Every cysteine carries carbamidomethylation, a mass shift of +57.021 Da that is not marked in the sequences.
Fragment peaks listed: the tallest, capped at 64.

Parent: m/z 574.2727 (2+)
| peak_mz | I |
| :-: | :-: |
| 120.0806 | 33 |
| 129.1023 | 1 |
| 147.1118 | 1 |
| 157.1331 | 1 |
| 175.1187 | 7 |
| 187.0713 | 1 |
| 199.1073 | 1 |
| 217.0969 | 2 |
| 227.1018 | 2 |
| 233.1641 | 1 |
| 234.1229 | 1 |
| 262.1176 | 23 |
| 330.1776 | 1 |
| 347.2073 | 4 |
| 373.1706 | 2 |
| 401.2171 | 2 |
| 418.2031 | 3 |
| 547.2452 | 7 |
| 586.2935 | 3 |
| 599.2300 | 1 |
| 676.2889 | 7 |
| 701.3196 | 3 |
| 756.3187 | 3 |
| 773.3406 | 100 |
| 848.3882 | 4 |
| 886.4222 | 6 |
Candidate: GGFLPEEQDR (99%)
PTMs: none; Formula: C49H74N14O18; Monoisotopic mass: 1146.5306 Da; Error: +0.3 ppm; Bonds covered: 6 of 9; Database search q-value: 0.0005; Neutral mass: 1146.531 Da; Order taken from the database: G1-F3, Q8-D9
Assigned peaks: y6 = 773.3406, imm. F = 120.0806, b3 = 262.1176, y4 = 547.2452, y1 = 175.1187, y5 = 676.2889, y7 = 886.4222, y6-NH3 = 756.3187, y3 = 418.2031, PE internal = 227.1018, PE-CO internal = 199.1073, PEEQD internal = 599.2300, a3 = 234.1229

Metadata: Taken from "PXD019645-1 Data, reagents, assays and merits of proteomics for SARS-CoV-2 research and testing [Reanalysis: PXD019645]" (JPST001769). The proteins had been digested by trypsin. Data acquired on Orbitrap Fusion Lumos.